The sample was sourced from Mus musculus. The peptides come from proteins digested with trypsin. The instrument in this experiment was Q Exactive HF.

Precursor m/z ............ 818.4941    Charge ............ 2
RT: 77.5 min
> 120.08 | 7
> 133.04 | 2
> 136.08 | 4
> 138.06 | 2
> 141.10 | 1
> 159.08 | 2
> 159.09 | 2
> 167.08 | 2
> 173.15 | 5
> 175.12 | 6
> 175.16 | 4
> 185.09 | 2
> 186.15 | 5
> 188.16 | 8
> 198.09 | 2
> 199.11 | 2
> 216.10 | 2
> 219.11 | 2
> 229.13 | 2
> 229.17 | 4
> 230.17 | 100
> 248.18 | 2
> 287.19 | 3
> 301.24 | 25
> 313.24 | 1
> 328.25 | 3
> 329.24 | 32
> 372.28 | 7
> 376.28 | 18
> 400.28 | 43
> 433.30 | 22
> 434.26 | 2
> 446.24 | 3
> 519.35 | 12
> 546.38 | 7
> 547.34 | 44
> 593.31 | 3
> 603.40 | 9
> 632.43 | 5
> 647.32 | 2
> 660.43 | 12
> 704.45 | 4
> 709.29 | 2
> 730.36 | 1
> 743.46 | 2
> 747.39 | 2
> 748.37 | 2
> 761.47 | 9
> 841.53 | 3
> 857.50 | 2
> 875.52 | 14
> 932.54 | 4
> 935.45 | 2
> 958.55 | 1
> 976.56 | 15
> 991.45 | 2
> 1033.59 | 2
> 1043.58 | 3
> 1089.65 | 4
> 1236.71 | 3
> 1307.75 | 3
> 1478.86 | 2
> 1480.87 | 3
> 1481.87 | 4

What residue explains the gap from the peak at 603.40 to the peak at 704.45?
The gap comes to 101.05. The residue that fits is threonine (T), residue mass 101.05.

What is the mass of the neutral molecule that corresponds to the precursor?
Evaluating 2 × (m/z − 1.00728) gives 1634.974 Da.

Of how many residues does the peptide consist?
The peptide has 13 residues.

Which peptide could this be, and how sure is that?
{"(tmt)-VAFITGGGTGLGK(tmt)": "firm, 99%"}

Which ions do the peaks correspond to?
376.28 y1, 433.30 y2, 546.38 y3, 603.40 y4, 704.45 y5, 976.56 y9, 1089.65 y10, 1236.71 y11, 1307.75 y12, 329.24 b1, 400.28 b2, 547.34 b3, 660.43 b4, 761.47 b5, 875.52 b7, 932.54 b8, 1033.59 b9, 958.55 y9-H2O, 743.46 b5-H2O, 857.50 b7-H2O, 301.24 a1, 372.28 a2, 519.35 a3, 632.43 a4, 159.08 internal TG, 198.09 internal TGG-H2O, 216.10 internal TGG, 219.11 internal AF, 120.08 immonium F, 230.17 intact tag

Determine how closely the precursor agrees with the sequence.
That is an error of -1.5 ppm, since the calculated m/z is 818.4953.